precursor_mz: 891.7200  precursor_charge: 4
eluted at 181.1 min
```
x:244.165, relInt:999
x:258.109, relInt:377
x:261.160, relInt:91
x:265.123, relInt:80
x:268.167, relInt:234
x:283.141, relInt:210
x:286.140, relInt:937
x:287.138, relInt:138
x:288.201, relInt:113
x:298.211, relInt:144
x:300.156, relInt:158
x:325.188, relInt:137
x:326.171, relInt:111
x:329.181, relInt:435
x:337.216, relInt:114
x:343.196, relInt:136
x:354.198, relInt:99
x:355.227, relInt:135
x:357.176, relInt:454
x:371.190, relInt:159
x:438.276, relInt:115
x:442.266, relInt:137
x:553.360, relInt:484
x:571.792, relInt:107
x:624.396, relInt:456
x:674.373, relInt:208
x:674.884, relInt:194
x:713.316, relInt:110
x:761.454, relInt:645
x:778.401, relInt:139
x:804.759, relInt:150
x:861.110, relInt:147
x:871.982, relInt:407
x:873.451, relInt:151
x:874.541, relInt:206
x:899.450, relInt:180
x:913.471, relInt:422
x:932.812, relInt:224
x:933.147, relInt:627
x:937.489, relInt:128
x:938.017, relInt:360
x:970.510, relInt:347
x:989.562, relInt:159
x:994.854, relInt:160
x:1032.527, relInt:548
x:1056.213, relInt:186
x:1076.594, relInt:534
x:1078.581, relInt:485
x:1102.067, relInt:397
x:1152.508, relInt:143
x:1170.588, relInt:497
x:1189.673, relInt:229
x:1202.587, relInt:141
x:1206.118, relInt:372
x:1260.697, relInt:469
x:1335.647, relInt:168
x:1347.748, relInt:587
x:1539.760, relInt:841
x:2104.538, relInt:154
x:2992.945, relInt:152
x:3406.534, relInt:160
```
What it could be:
1. (+42.01)-KKVADALTNAVAHVDDMPNALSALSDLHAHKLR (prob. 90%)
Formula: C154H255N47O48S
Theoretical neutral mass: 3562.8678 Da
Precursor mass error: -4.7 ppm
Cleavages seen: 20 of 32
Source protein: Hemoglobin subunit alpha (HBA1, P69905)
Location: 61-93
Protein's organism: Homo sapiens
Stretches of unproven order: K1-V3, D5-A6, T8-N9, A10-V11, V14-D16, P18-L21, H30-K31, L32-R33
Identified fragments: {"288.201": "y2", "553.360": "y4", "624.396": "y5", "761.454": "y6", "874.541": "y7", "989.562": "y8", "1076.594": "y9", "1189.673": "y10", "1260.697": "y11", "1347.748": "y12", "674.373": "y12(2+)", "871.982": "y16(2+)", "937.489": "y17(2+)", "1102.067": "y20(2+)", "1170.588": "y21(2+)", "1206.118": "y22(2+)", "861.110": "y24(3+)", "932.812": "y26(3+)", "970.510": "y27(3+)", "1032.527": "y29(3+)", "1056.213": "y30(3+)", "1539.760": "y29-17(2+)", "258.109": "ADA internal", "283.141": "PNA internal", "286.140": "VAD internal", "300.156": "DAL internal", "329.181": "LTN internal", "343.196": "ALSA internal", "357.176": "VADA internal", "371.190": "ADAL internal", "933.147": "y26(3+) isotope"}

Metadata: The sample comes from Homo sapiens. Sample conditions: material: colon mucosa biopsy (sigmoid); clinical group: ulcerative colitis (non-inflamed tissue); method: nanoLC C18, Q Exactive Plus, positive DDA, label-free. Fragmentation used: HCD.